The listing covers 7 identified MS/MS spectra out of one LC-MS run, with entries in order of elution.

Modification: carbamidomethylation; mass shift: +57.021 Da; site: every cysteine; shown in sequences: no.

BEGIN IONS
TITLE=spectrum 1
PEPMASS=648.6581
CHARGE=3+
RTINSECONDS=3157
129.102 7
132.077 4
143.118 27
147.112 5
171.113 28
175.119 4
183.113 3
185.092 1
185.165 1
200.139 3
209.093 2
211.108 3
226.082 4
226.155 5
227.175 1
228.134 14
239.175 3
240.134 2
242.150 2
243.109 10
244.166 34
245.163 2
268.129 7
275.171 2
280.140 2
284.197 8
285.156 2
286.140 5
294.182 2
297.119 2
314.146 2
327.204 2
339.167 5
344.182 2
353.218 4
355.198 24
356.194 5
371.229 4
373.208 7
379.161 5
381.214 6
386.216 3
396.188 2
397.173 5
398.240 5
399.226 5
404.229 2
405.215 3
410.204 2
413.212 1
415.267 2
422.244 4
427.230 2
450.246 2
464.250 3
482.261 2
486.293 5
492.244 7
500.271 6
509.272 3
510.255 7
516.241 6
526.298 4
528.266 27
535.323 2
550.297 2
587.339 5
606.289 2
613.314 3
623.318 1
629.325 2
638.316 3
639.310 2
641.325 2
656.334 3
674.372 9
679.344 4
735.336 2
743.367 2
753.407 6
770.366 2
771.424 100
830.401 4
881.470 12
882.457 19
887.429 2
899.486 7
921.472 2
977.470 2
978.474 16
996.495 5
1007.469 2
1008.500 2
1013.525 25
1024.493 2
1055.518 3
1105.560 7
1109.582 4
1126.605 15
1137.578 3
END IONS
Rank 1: GIAAHYPEPSNKEEFVR [90%]
Matched peaks:
ion	m/z
a(2)	143.118
b(2)	171.113
y(1)	175.119
b(3)	242.150
y(6)++	404.229
b(5)	450.246
y(4)	550.297
b(6)	613.314
y(5)	679.344
y(15)++	887.429
y(7)	921.472
y(8)	1008.500
y(9)	1105.560
Likely co-fragmented peptide: GNM[Oxidation]FSNLPEDR, 2+, precursor 648.29. Ions: y(4) 516.241, y(5) 629.325, y(6) 743.367, y(7) 830.401, y(8) 977.470

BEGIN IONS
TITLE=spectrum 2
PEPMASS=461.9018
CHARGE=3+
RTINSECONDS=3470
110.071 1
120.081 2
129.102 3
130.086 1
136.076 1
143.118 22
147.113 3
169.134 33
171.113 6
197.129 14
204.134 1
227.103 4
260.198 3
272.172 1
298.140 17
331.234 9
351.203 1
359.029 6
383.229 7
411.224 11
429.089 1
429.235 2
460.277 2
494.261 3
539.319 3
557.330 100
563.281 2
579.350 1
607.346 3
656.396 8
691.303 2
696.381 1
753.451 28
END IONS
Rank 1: KGTFEIQDNFGK [90%]
Matched peaks:
ion	m/z
Imm-F	120.081
y(1)-H2O	129.102
y(1)-NH3	130.086
y(1)	147.113
y(2)	204.134
y(3)	351.203
b(5)	563.281
y(6)-NH3	691.303
Likely co-fragmented peptide: AVPVPEALK, 2+, precursor 462.28. Ions: b(2) 171.113, y(2) 260.198, y(3) 331.234, y(4) 460.277, y(5) 557.330, y(6) 656.396, y(7) 753.451

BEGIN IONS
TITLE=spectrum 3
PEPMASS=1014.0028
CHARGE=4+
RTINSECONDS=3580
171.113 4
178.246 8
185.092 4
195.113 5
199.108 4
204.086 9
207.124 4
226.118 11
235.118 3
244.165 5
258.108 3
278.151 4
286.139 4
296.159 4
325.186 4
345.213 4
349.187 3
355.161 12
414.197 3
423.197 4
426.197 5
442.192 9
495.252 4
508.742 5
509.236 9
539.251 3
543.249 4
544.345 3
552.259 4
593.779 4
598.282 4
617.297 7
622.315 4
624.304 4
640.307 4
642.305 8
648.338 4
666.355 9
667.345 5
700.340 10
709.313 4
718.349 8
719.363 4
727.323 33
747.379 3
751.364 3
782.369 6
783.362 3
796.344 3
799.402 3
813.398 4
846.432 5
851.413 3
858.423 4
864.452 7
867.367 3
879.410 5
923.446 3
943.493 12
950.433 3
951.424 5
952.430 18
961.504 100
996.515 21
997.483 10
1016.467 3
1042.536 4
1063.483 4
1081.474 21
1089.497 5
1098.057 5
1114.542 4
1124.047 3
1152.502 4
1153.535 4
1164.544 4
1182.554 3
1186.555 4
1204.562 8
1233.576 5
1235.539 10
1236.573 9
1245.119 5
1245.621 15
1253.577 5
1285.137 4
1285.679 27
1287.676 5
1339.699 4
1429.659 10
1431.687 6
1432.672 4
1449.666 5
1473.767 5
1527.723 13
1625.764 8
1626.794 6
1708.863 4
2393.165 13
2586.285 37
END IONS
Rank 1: SPTPSQEPQEATLTPPPTPSSSQPHSTPQVPPTPSHTPK [90%]
Matched peaks:
ion	m/z
PT-CO internal	171.113
b(2)	185.092
PP internal	195.113
PT internal	199.108
PH-CO internal	207.124
PQ internal	226.118
PH internal	235.118
y(2)	244.165
QE internal	258.108
PTP-H2O internal	278.151
b(3)	286.139
PTP internal	296.159
PQV internal	325.186
y(3)	345.213
QEP internal	355.161
TPSQ internal	414.197
PHST internal	423.197
PQEA internal	426.197
PSQE internal	442.192
b(6)	598.282
y(6)-H2O	648.338
y(6)	666.355
b(7)-H2O	709.313
b(7)	727.323
y(8)-H2O	846.432
y(8)	864.452
y(9)-H2O	943.493
b(9)	952.430
y(9)	961.504
b(10)	1081.474
b(11)	1152.502
b(12)-H2O	1235.539
y(24)++	1245.119
b(12)	1253.577
y(25)-NH3++	1285.137
y(12)	1285.679
b(14)-H2O	1449.666
y(14)	1473.767
y(25)	2586.285

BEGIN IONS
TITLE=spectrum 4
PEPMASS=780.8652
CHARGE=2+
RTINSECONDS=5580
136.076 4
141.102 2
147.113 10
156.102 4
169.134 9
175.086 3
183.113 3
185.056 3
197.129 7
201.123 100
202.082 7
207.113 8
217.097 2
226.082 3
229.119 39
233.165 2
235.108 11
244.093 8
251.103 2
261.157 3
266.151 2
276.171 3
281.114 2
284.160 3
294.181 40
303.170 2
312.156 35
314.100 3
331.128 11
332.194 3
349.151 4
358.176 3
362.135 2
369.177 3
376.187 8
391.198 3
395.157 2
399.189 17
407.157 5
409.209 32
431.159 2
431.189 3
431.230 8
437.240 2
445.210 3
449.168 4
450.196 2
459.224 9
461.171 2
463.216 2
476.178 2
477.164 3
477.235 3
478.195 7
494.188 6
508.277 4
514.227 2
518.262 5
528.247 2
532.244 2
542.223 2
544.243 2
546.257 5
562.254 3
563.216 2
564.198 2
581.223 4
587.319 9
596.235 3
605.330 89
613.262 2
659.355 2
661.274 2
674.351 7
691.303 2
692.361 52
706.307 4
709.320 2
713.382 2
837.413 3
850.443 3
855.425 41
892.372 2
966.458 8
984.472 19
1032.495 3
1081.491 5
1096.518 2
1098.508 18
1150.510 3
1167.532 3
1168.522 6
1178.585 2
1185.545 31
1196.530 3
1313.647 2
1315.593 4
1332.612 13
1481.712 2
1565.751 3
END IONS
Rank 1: DIFSNEYSPVDFK [99%]
Matched peaks:
ion	m/z
Imm-Y	136.076
y(1)	147.113
PV-CO internal	169.134
PV internal	197.129
a(2)	201.123
SN internal	202.082
FS-CO internal	207.113
FS-H2O internal	217.097
NE-H2O internal	226.082
b(2)	229.119
FS internal	235.108
NE internal	244.093
YS internal	251.103
SPV-H2O internal	266.151
y(2)-H2O	276.171
SPV internal	284.160
y(2)	294.181
PVD internal	312.156
FSN internal	349.151
b(3)-H2O	358.176
b(3)	376.187
y(3)-H2O	391.198
SPVD internal	399.189
NEY internal	407.157
y(3)	409.209
b(4)-H2O	445.210
PVDF internal	459.224
b(4)	463.216
FSNE internal	478.195
SNEY internal	494.188
y(4)	508.277
y(5)-H2O	587.319
y(5)	605.330
y(6)-H2O	674.351
y(6)	692.361
b(6)	706.307
y(7)-H2O	837.413
y(7)	855.425
y(8)-H2O	966.458
y(8)	984.472
y(9)-NH3	1081.491
y(9)	1098.508
y(10)-H2O	1167.532
y(10)-NH3	1168.522
y(10)	1185.545
y(11)-NH3	1315.593
y(11)	1332.612

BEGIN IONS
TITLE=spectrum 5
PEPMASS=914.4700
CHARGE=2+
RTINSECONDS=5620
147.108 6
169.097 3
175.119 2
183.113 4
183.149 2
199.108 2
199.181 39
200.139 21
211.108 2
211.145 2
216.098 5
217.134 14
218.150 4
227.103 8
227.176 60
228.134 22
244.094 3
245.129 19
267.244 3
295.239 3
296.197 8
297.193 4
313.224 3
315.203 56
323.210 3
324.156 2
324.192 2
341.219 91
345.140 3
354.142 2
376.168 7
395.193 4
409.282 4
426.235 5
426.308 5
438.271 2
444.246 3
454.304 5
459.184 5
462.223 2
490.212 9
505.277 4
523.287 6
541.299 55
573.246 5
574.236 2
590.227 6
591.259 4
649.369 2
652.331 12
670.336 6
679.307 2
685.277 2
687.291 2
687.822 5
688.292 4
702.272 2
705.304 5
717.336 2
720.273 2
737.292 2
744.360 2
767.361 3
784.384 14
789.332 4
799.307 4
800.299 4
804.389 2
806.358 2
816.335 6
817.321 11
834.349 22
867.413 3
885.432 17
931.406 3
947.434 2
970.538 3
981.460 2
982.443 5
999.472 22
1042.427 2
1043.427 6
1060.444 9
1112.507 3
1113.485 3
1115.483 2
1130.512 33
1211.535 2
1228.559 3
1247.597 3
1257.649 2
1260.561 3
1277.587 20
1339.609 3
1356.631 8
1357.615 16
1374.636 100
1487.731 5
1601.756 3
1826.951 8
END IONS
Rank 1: ILNLPFMNTNEPEPAK [99%]
Matched peaks:
ion	m/z
PA internal	169.097
LP-CO internal	183.149
EP-CO internal	199.108
a(2)	199.181
y(2)-H2O	200.139
LP internal	211.145
NT internal	216.098
PF-CO internal	217.134
y(2)	218.150
EP internal	227.103
b(2)	227.176
LN internal	228.134
NE internal	244.094
PF internal	245.129
y(3)-H2O	297.193
a(3)	313.224
y(3)	315.203
b(3)-H2O	323.210
PEP internal	324.156
b(3)-NH3	324.192
b(3)	341.219
TNE internal	345.140
PFM internal	376.168
PEPA internal	395.193
y(4)-H2O	426.235
a(4)	426.308
LNLP internal	438.271
y(4)	444.246
b(4)	454.304
NTNE internal	459.184
PFMN internal	490.212
y(5)-H2O	523.287
y(5)	541.299
PFMNT internal	591.259
y(6)-H2O	652.331
y(6)	670.336
y(12)-NH3++	679.307
y(12)++	687.822
PFMNTN internal	705.304
y(13)++	744.360
y(7)-NH3	767.361
y(7)	784.384
y(8)	885.432
y(9)-H2O	981.460
y(9)-NH3	982.443
y(9)	999.472
y(10)-H2O	1112.507
y(10)-NH3	1113.485
y(10)	1130.512
y(11)-NH3	1260.561
y(11)	1277.587
y(12)-H2O	1356.631
y(12)-NH3	1357.615
y(12)	1374.636
y(13)	1487.731
y(14)	1601.756

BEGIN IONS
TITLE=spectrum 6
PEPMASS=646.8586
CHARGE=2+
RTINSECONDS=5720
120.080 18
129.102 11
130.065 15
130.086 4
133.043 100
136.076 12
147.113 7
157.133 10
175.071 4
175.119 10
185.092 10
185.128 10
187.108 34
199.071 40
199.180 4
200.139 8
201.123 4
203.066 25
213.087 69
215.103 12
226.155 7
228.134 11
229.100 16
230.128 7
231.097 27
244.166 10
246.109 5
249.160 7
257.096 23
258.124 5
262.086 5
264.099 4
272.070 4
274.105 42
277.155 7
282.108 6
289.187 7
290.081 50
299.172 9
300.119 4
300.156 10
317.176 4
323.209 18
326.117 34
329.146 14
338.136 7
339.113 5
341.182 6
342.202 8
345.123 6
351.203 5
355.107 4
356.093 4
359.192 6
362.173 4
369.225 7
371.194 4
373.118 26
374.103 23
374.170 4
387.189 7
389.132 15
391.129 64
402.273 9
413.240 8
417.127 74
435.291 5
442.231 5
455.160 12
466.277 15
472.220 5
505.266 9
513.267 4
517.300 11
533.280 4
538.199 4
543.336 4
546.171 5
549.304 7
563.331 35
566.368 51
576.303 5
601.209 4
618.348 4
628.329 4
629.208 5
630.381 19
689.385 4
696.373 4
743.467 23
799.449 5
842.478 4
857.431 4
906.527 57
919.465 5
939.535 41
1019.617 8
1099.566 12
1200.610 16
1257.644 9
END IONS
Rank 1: SDAIYILDLAAK [99%]
Matched peaks:
ion	m/z
y(1)-H2O	129.102
y(1)-NH3	130.086
Imm-Y	136.076
y(1)	147.113
a(2)	175.071
y(2)-H2O	200.139
y(2)-NH3	201.123
b(2)	203.066
a(3)	246.109
b(3)	274.105
y(3)	289.187
a(4)	359.192
b(4)	387.189
y(4)	402.273
y(5)	517.300
y(6)	630.381
y(7)	743.467
y(8)	906.527
y(9)	1019.617
Likely co-fragmented peptide: DVNLAILTCPFEPPKPK, 3+, precursor 647.02. Ions: b(2) 215.103, y(2) 244.166, b(3) 329.146, b(4) 442.231, b(5) 513.267, y(5) 566.368, y(7) 842.478, y(8) 939.535, y(9) 1099.566, y(10) 1200.610

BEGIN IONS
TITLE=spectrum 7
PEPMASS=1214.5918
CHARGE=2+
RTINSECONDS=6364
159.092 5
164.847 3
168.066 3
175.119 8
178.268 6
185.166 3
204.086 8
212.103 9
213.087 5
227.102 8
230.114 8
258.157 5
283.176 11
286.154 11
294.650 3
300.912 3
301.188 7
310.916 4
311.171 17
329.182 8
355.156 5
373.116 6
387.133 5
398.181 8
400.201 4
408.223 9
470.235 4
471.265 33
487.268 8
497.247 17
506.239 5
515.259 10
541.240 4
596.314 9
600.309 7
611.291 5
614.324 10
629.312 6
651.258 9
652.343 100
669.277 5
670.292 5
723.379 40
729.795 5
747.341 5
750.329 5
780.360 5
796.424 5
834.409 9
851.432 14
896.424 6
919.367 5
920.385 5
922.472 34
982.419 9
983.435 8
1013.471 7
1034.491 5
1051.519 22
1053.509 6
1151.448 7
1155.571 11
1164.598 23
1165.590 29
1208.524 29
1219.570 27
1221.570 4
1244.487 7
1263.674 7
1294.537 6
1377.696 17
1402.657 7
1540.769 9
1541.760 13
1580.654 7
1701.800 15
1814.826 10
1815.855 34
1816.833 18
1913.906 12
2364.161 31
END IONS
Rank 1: AGTVWVNCYNVLEAQAPFGGFK [99%]
Matched peaks:
ion	m/z
Imm-W	159.092
b(3)-H2O	212.103
b(3)	230.114
VW-CO internal	258.157
VW internal	286.154
a(4)	301.188
b(4)-H2O	311.171
b(4)	329.182
y(4)	408.223
b(5)-H2O	497.247
PFGGF internal	506.239
b(5)	515.259
b(6)-H2O	596.314
b(6)	614.324
y(6)	652.343
y(7)	723.379
y(8)-NH3	834.409
y(8)	851.432
y(9)	922.472
y(10)-NH3	1034.491
y(10)	1051.519
y(11)	1164.598
y(12)	1263.674
y(13)	1377.696
y(14)	1540.769
y(14) isotope	1541.760
y(16)	1814.826
y(17)	1913.906

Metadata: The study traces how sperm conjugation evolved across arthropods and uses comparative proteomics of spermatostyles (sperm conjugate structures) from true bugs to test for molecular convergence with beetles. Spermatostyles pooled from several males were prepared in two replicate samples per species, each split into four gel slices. The sample: organism: Cuerna striata; material: spermatostyles (pooled from several males); extract: SDS-PAGE gel slice, in-gel tryptic digest; fraction: gel slice 2. The peptides come from proteins digested with trypsin. Instrument | Orbitrap Fusion Lumos.